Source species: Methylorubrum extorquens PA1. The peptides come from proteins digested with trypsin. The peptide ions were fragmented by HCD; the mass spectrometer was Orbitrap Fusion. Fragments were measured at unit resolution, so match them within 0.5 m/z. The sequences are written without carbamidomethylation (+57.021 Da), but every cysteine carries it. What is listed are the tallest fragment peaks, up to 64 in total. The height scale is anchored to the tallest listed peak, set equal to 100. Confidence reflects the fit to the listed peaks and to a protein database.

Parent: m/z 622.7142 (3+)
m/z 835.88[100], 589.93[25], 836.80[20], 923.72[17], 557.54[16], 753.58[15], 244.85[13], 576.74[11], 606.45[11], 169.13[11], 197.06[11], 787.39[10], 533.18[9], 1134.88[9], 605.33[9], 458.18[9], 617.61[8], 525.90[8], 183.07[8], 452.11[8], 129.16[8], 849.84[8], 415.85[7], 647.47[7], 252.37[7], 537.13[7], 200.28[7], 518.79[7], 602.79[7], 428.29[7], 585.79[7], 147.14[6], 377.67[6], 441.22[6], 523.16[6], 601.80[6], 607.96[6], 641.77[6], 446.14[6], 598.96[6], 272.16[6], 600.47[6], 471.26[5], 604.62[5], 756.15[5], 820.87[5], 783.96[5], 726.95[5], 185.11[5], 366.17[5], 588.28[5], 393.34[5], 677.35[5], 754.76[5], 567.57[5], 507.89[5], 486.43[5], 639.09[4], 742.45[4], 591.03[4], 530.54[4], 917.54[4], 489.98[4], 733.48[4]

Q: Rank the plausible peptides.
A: VPPPLTQPLGLFAFLKK, almost certain, 99%

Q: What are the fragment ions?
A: [(147.14, "y1"), (169.13, "a2"), (197.06, "b2"), (486.43, "b5-18"), (557.54, "b11(2+) or y15(3+)"), (567.57, "y10(2+)"), (589.93, "y16(3+)"), (605.33, "b6"), (606.45, "y5"), (733.48, "b7"), (753.58, "y6"), (754.76, "y6 iso1"), (787.39, "y14(2+) or b15-18(2+)"), (835.88, "y15(2+)"), (923.72, "y8")]